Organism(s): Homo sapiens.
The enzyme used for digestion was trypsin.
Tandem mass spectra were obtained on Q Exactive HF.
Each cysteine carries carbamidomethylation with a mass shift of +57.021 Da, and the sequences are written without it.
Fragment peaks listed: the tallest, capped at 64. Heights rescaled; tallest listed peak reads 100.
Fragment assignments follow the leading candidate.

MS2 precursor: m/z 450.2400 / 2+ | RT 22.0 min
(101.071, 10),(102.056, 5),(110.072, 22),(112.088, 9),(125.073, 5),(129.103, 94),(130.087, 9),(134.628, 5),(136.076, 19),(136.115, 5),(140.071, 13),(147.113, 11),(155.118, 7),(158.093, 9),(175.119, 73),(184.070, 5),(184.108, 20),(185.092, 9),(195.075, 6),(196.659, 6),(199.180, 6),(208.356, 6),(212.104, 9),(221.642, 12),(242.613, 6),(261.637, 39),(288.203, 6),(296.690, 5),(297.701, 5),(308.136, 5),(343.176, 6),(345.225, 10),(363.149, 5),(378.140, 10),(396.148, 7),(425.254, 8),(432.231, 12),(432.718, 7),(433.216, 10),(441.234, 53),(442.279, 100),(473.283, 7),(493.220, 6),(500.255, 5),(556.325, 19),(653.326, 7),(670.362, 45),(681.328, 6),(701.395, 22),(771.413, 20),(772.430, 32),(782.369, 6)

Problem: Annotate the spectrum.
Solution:
175.119  y1 +R
288.203  y2 +I
345.225  y3 +G
442.279  y4 +P
221.642  y4^2
556.325  y5 +N
670.362  y6 +N
771.413  y7 +T
158.093  y1-NH3
425.254  y4-NH3
653.326  y6-NH3
212.104  b2-H2O
101.071  a1
441.234  precursor-H2O^2
112.088  immonium R-NH3

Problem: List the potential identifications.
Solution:
  QTNNPGIR: very high, 99%

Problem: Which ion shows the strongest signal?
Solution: m/z: 442.279 | Ion: y4 | Description: the last 4 residues (PGIR), charge 1+

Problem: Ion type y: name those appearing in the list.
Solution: y1, y2, y3, y4, y5, y6 and y7.

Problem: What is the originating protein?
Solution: Cyclic GMP-AMP phosphodiesterase SMPDL3A (SMPDL3A, Q92484), residues 329 to 336.